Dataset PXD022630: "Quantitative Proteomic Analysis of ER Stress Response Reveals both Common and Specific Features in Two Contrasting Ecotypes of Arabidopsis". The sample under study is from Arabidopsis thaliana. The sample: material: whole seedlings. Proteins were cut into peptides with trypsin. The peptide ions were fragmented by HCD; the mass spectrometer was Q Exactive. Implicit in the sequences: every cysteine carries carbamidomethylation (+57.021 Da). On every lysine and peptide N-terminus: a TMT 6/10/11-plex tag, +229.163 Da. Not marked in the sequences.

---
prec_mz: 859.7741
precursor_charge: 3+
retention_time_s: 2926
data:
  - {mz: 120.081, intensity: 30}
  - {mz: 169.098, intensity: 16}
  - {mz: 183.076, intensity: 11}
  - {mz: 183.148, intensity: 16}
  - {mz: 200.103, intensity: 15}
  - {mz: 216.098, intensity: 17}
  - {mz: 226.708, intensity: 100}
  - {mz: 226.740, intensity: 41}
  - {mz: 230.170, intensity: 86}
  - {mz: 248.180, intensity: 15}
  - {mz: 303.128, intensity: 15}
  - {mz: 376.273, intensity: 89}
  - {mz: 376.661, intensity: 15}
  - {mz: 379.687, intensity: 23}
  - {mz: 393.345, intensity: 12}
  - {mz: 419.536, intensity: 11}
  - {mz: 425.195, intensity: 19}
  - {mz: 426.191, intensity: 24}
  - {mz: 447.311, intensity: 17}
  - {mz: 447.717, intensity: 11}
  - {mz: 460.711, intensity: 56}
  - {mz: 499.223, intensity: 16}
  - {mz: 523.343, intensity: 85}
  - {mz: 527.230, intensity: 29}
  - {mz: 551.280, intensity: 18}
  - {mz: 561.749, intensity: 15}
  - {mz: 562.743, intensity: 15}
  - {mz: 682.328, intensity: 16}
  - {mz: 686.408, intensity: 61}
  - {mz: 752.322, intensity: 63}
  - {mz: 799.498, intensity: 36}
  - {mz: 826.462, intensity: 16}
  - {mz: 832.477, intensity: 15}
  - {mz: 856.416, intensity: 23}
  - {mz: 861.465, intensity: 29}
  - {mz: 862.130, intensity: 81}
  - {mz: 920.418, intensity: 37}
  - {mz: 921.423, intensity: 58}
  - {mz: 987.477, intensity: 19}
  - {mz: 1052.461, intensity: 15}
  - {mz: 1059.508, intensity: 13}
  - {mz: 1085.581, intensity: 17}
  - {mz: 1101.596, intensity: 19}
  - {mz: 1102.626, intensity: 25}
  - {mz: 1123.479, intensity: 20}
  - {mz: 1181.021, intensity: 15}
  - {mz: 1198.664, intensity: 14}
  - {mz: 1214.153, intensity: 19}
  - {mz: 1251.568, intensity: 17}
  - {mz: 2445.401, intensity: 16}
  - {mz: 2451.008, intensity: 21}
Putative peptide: QM(ox)SCPAMAQLLSNTLYFK, probability 90%
Elemental formula: C108[13C]8H187N25[15N]2O32S3 | Calculated monoisotopic mass: 2576.3207 Da | Share of listed intensity explained: 37% | Bonds covered: 7 of 17 | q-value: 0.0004 | Protein match: Proteasome subunit beta type-1 (PBF1, P42742) | Protein positions: 88-105 | Species: Arabidopsis thaliana | Order not fixed by the main ion series: Q1-C4, P5-A6, M7-L11, S12-T14
Marked peaks:
120.081,Imm-F
230.170,tag ion
303.128,SNT internal
376.273,y1
523.343,y2
686.408,y3
752.322,b4
799.498,y4
856.416,b6-CH4SO
920.418,b6
1101.596,y7